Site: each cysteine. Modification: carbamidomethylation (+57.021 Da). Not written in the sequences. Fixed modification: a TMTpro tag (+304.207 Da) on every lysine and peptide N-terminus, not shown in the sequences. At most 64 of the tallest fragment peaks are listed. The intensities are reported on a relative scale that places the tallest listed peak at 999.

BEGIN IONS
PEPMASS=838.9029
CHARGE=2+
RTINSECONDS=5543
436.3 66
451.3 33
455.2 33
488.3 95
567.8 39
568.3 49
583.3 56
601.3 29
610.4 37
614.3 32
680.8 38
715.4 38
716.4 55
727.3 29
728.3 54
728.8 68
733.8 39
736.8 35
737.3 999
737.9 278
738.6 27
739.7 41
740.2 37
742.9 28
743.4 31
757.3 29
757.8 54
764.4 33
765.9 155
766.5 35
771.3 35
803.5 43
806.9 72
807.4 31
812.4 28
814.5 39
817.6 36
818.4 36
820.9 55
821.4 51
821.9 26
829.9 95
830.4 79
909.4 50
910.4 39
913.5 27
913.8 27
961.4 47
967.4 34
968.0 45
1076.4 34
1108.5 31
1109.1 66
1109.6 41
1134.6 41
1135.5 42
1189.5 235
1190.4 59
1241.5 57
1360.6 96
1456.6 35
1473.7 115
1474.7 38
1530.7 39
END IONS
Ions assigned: y5 at 488.3, y6 at 601.3, y7 at 716.4, y12 at 1241.5, b1 at 436.3, b2 at 583.3, b4 at 727.3, b5 at 814.5, b6 at 961.4, b8 at 1189.5, b10 at 1360.6, b11 at 1473.7, b12 at 1530.7, b11-NH3 at 1456.6, precursor-H2O 2+ at 829.9, b8 13C at 1190.4, b11 13C at 1474.7
Matches:
1. MFGSSM(+15.99)DLGNLGQ (prob. 0.95)
Precursor error: +2.5 ppm; Bond coverage: 10 of 12; Residues the ladder does not order: G3-S4, G9-N10

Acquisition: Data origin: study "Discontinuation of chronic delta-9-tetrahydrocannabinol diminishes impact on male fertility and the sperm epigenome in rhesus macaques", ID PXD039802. The sample was taken from Macaca mulatta. Sample details: run type: fraction series; material: seminal fluid; mixed conditions: pre-THC, moderate THC, heavy THC and post-discontinuation samples plus pooled reference. Digested with trypsin. The data come from Orbitrap Fusion. Fragments were measured at unit resolution, so match them within 0.5 m/z.